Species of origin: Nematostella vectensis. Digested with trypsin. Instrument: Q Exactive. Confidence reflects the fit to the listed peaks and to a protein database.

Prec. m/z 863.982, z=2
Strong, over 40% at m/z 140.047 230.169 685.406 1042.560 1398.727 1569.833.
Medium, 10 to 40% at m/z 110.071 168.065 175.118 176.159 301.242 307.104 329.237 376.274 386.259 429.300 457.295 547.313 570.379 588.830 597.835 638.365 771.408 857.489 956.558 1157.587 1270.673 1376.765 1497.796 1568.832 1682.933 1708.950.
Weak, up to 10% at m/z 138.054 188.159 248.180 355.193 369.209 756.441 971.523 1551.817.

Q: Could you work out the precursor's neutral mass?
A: Evaluating 2 × (m/z − 1.00728) gives 1725.949 Da.

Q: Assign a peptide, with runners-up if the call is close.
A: [TMT6plex]-VGALDATVHTVTASR 90%

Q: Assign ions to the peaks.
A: y1 = 175.12, y7 = 771.41, y9 = 971.52, y10 = 1042.56, y11 = 1157.59, y12 = 1270.67, y14 = 1398.73, b1 = 329.24, b2 = 386.26, b3 = 457.30, b4 = 570.38, b5 = 685.41, b6 = 756.44, b7 = 857.49, b8 = 956.56, b9(2+) = 547.31, b10(2+) = 597.84, b10-H2O(2+) = 588.83, b11-H2O(2+) = 638.37, b12-H2O = 1376.77, a1 = 301.24, a3 = 429.30, imm(H) = 110.07, intact tag = 230.17

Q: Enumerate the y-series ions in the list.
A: y1, y7, y9, y10, y11, y12 and y14.

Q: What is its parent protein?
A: protein disulfide-isomerase (NEMVEDRAFT_v1g117546, A7SGL1), residues 201 to 215.